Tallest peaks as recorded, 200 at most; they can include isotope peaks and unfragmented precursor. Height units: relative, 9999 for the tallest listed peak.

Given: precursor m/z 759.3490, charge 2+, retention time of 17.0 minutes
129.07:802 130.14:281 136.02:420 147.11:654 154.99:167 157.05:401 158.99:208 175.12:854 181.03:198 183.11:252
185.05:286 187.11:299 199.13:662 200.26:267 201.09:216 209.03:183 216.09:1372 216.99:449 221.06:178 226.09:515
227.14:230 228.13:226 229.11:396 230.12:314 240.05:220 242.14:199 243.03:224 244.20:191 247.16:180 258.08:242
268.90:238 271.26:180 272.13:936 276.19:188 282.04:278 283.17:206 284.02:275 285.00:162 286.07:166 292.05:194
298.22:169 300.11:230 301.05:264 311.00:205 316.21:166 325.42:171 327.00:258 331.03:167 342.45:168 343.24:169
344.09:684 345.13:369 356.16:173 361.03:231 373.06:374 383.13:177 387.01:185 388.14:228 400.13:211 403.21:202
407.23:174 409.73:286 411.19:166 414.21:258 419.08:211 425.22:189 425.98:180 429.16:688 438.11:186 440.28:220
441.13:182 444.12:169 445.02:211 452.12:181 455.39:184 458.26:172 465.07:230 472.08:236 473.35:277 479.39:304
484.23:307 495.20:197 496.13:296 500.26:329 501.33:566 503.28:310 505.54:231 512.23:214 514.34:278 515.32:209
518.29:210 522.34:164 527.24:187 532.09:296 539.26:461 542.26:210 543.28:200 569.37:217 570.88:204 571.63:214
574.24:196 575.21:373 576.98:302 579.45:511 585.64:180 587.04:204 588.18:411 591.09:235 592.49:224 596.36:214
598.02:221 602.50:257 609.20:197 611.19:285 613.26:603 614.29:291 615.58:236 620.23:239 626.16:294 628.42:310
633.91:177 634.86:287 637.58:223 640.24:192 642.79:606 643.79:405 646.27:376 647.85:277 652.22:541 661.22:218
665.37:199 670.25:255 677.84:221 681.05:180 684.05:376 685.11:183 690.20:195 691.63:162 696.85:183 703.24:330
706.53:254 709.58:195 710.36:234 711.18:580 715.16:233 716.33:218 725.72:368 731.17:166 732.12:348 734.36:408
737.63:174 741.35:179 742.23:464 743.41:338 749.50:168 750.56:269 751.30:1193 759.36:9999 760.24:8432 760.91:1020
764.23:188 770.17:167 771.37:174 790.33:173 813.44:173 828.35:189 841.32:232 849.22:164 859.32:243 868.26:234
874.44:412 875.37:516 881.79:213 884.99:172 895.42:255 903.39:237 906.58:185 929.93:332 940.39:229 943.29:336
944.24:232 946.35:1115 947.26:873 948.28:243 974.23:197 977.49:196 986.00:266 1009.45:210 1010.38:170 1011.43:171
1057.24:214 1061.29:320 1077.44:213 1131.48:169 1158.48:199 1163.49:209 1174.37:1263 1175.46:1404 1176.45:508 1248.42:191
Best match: SQQPMPTTDELDR
Estimated confidence: very likely
PTMs: none
Theoretical neutral mass: 1516.6828 Da
Share of listed intensity explained: 10%
Bond coverage: 6 of 12
From protein: Formin-like protein (Frl, Q9VUC6)
Location: 74-86
Species: Drosophila melanogaster
Neutral mass: 1516.683 Da
Stretches of unproven order: S1-Q2, P6-E10, L11-D12
Assigned peaks: 157.05 (y(1)-H2O), 175.12 (y(1)), 216.09 (b(2)), 316.21 (a(3)), 344.09 (b(3)), 403.21 (y(3)), 441.13 (b(4)), 539.26 (y(9)^2), 751.30 (parent-NH3^2), 946.35 (y(8)), 1077.44 (y(9)), 1174.37 (y(10))

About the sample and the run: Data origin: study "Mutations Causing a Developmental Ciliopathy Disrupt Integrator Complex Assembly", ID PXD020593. Organisms in this study: Drosophila melanogaster and Homo sapiens. Nuclear extracts, anti-FLAG agarose immunoprecipitation, S-Trap digestion with trypsin; nanoLC-MS/MS on C18 PepMap column, Orbitrap Fusion, positive mode top-speed DDA with ion-trap CID MS/MS, label free. Sample details: strain: S2. Peptides were produced with trypsin as the protease. Data were collected on Orbitrap Fusion. Fragment m/z values are accurate only to about 0.5.